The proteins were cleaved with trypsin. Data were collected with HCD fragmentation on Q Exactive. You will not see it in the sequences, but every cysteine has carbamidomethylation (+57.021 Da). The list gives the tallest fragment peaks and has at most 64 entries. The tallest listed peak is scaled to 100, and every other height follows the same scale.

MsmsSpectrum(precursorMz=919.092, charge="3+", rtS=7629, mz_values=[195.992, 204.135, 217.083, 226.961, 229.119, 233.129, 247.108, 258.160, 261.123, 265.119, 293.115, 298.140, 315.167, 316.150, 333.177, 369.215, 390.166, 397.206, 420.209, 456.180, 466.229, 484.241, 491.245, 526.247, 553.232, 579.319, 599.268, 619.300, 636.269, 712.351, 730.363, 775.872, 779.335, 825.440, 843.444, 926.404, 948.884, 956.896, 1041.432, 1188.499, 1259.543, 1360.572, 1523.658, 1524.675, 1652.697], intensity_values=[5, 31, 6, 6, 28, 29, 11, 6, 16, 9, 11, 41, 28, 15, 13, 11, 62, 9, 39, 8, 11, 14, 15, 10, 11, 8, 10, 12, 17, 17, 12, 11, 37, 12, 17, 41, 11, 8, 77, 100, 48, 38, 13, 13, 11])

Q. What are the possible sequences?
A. LDSVESVLPYEYTAFDFCQASEGK (0.99)

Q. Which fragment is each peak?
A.
  204.135 y2
  333.177 y3
  420.209 y4
  491.245 y5
  619.300 y6
  779.335 y7
  390.166 y7 2+
  926.404 y8
  1041.432 y9
  1188.499 y10
  1259.543 y11
  1360.572 y12
  1523.658 y13
  1652.697 y14
  956.896 y16 2+
  229.119 b2
  316.150 b3
  730.363 b7
  843.444 b8
  315.167 y3-H2O
  298.140 b3-H2O
  397.206 b4-H2O
  526.247 b5-H2O
  712.351 b7-H2O
  825.440 b8-H2O
  217.083 int(ES)
  233.129 int(PY-CO)
  247.108 int(YT-H2O)
  261.123 int(PY)
  265.119 int(YT)
  293.115 int(YE)
  456.180 int(YEY)
  553.232 int(PYEY)

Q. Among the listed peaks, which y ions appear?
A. y2, y3, y4, y5, y6, y7, y8, y9, y10, y11, y12, y13, y14 and y16.

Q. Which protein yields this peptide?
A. Transmembrane 9 superfamily member 2 (Tm9sf2, P58021), residues 66 to 89.

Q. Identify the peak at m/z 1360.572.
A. m/z 1360.572 is y12: the last 12 residues (TAFDFCQASEGK), charge 1+.